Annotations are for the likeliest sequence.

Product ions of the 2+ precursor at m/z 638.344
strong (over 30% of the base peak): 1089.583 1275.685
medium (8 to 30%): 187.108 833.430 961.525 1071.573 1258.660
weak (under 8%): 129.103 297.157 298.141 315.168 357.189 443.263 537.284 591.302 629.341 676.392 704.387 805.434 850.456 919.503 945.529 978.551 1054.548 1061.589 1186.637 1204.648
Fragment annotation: 187.108 [y2], 297.157 [y3-18], 298.141 [y3-17], 315.168 [y3], 357.189 [b3], 443.263 [y4], 591.302 [b5], 629.341 [parent-18^2], 676.392 [a6], 704.387 [b6], 805.434 [a7], 833.430 [b7], 919.503 [y8], 961.525 [b8], 1061.589 [a9], 1071.573 [b9-18], 1089.583 [b9], 1186.637 [b10], 1275.685 [parent]
First choice: REAPHLEKQPA
How sure: 0.99
Modifications: none
Matched intensity: 92%
Backbone bonds with an ion: 7 of 10
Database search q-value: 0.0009
Species: Homo sapiens

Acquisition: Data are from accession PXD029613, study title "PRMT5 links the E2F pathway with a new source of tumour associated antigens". Organism: Homo sapiens. Recorded for this sample: strain: HCT116; material: colon cancer cells. No enzymatic digestion preceded the measurement of these peptides. Acquired on Orbitrap Fusion Lumos.